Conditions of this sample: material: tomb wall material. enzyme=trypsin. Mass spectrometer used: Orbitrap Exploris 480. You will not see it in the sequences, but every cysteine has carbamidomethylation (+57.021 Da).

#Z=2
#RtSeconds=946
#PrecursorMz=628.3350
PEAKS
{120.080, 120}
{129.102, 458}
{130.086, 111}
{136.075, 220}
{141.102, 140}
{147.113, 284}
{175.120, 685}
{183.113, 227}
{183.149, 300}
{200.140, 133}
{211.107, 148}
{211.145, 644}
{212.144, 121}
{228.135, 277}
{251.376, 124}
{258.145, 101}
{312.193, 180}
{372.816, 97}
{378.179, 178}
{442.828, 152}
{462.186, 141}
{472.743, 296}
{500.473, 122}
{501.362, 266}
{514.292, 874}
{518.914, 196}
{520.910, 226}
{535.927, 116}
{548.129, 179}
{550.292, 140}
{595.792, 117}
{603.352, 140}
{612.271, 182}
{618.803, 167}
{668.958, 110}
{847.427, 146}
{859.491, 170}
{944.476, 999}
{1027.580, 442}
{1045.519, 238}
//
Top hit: PLTPEDVSNKR
Estimated confidence: confident
Mods: none; Theoretical neutral mass: 1254.6568 Da; Precursor neutral mass: 1254.655 Da; Order taken from the database: P1-L2, E5-D6, V7-K10
Peak annotations: y1+ 175.120, y5+ 603.352, y7+ 847.427, y8+ 944.476, y8++ 472.743, y9+ 1045.519, b2+ 211.145, b3+ 312.193, a2+ 183.149